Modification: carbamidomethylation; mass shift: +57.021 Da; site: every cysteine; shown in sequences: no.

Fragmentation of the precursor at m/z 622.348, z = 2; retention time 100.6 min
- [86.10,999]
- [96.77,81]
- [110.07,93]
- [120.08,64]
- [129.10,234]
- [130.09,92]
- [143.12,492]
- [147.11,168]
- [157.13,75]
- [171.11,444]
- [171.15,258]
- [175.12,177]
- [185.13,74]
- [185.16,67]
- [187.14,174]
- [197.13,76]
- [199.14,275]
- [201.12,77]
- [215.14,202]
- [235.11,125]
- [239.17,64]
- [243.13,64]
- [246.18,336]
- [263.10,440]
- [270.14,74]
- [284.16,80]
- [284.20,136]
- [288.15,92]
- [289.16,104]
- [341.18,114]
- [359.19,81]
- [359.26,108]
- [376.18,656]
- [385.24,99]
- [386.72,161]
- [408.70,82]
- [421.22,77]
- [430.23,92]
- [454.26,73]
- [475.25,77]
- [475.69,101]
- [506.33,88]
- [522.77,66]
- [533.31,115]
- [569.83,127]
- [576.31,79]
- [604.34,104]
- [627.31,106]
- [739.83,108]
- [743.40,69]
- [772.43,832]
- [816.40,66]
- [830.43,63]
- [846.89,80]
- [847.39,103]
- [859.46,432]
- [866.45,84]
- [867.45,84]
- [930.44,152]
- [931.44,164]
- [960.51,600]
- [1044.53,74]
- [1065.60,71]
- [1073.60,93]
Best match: VAITSPVAQTTR - 90%
Mods: none
Formula: C53H94N16O18
Backbone bonds with an ion: 6 of 11
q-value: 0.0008
Observed mass: 1242.681 Da
Peak assignments: 86.10 -> imm(L/I), 143.12 -> a2, 157.13 -> int AI-CO, 171.11 -> b2, 175.12 -> y1, 185.13 -> int AI, 187.14 -> int IT-CO, 197.13 -> int PV, 215.14 -> int IT, 284.16 -> int SPV, 284.20 -> b3, 385.24 -> b4, 386.72 -> y7(2+), 421.22 -> y8-H2O(2+), 430.23 -> y8(2+), 454.26 -> b5-H2O, 576.31 -> y5, 772.43 -> y7, 859.46 -> y8, 960.51 -> y9, 1073.60 -> y10

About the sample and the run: Experimental condition: organism: Synechococcus; treatment: cyanophage infection. Proteolysis: trypsin. Instrument: Q Exactive; fragmentation: HCD.